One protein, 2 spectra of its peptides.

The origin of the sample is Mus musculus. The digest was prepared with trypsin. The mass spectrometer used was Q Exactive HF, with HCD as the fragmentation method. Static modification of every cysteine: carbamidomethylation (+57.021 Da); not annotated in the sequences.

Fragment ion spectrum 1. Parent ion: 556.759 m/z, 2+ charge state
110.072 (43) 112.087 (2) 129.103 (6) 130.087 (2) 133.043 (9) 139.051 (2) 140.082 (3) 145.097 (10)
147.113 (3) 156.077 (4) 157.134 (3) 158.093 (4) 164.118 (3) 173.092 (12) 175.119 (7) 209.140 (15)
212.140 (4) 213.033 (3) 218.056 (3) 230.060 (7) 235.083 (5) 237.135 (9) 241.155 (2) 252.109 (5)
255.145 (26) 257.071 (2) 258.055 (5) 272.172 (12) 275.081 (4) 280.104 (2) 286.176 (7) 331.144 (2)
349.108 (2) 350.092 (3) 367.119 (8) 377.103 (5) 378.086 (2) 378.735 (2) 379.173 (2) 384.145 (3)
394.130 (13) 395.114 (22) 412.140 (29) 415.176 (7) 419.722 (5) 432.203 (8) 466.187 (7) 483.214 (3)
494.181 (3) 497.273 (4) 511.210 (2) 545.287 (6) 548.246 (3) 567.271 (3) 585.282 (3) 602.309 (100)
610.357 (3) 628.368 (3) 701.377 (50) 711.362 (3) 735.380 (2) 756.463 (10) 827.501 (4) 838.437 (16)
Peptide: CNHVGLCPR, near certain, 99%
Fragment annotation:
imm. H	110.072
imm. R-NH3	112.087
a1	133.043
y1-NH3	158.093
y1	175.119
internal HV-CO	209.140
internal HV	237.135
internal NH	252.109
y2-NH3	255.145
b2-H2O	257.071
b2-NH3	258.055
y2	272.172
b2	275.081
internal GLC	331.144
a3	384.145
b3-H2O	394.130
b3-NH3	395.114
b3	412.140
y3-NH3	415.176
y7++	419.722
y3	432.203
a4	483.214
b4-NH3	494.181
b4	511.210
y4	545.287
precursor-NH3++	548.246
y5-NH3	585.282
y5	602.309
y6	701.377
y7	838.437

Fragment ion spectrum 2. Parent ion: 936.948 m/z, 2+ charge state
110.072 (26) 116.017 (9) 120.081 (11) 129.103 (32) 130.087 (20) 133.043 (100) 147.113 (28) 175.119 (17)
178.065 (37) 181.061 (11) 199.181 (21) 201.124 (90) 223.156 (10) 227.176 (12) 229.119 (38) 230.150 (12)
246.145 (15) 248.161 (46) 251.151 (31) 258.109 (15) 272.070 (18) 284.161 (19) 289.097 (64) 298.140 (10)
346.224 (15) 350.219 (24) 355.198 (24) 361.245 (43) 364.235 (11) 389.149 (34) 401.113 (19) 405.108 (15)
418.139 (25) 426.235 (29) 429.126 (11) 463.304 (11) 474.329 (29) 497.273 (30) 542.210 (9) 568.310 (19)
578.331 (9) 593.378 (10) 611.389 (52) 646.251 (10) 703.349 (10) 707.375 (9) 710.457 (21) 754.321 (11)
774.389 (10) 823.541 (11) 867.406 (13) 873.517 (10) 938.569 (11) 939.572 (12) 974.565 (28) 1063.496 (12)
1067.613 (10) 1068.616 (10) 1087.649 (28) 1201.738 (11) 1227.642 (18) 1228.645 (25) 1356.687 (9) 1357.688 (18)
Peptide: DLCQECEDIVHLLTK, near certain, 99%
Fragment annotation:
imm. H	110.072
y1-H2O	129.103
y1-NH3	130.087
imm. C(cam)	133.043
y1	147.113
a2	201.124
b2	229.119
y2-H2O	230.150
y2	248.161
internal IVH	350.219
y3	361.245
internal HLL	364.235
b3	389.149
internal CED	405.108
internal CQE	418.139
internal IVHL	463.304
y4	474.329
y5-H2O	593.378
y5	611.389
b5	646.251
y6	710.457
y7	823.541
y8	938.569
y8 13C	939.572
y9	1067.613
y9 13C	1068.616
y10	1227.642
y10 13C	1228.645
y11	1356.687

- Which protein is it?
  Pulmonary surfactant-associated protein B (Sftpb, P50405).

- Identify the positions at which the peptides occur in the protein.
  DLCQECEDIVHLLTK (66-80), CNHVGLCPR (136-144).

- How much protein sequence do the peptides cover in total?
  Residues covered: 24; residues in the protein: 377; coverage: 6%.